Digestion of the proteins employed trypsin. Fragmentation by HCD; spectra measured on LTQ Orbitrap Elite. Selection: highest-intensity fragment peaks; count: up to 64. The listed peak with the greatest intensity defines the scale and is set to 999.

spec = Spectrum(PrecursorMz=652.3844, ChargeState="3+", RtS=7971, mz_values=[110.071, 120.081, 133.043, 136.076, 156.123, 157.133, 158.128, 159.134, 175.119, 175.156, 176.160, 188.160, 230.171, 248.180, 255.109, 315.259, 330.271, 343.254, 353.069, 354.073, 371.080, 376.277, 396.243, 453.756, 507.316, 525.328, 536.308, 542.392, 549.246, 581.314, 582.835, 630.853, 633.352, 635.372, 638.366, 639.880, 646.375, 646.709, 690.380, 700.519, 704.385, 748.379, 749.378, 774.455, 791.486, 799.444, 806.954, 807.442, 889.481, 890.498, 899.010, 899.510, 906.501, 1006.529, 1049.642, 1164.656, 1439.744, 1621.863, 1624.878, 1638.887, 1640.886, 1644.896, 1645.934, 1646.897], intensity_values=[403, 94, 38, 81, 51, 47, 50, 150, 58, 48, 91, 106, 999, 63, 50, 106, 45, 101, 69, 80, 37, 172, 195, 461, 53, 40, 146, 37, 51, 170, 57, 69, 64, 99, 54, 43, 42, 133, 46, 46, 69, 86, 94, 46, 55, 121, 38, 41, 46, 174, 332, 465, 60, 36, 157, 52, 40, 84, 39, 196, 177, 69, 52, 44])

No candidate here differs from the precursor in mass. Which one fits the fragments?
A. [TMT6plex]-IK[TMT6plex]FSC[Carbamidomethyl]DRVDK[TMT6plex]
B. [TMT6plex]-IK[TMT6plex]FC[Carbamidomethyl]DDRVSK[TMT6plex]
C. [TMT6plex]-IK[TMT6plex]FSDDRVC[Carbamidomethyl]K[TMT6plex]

Which one? C, [TMT6plex]-IK[TMT6plex]FSDDRVC[Carbamidomethyl]K[TMT6plex].

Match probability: 0.99
Fragment annotation:
| m/z | ion |
|---|---|
| 376.277 | y1 +K[TMT6plex] |
| 536.308 | y2 +C[Carbamidomethyl] |
| 635.372 | y3 +V |
| 791.486 | y4 +R |
| 396.243 | y4++ |
| 906.501 | y5 +D |
| 453.756 | y5++ |
| 806.954 | y9++ |
| 343.254 | b1 +[TMT6plex]-I |
| 700.519 | b2 +K[TMT6plex] |
| 1049.642 | b5 +FSD |
| 525.328 | b5++ |
| 1164.656 | b6 +D |
| 582.835 | b6++ |
| 774.455 | y4-NH3 |
| 889.481 | y5-NH3 |
| 315.259 | a1 |
| 646.375 | parent-H2O+++ |
| 646.709 | parent-NH3+++ |
| 120.081 | imm. F |
| 133.043 | imm. C(cam) |
| 230.171 | cleaved tag |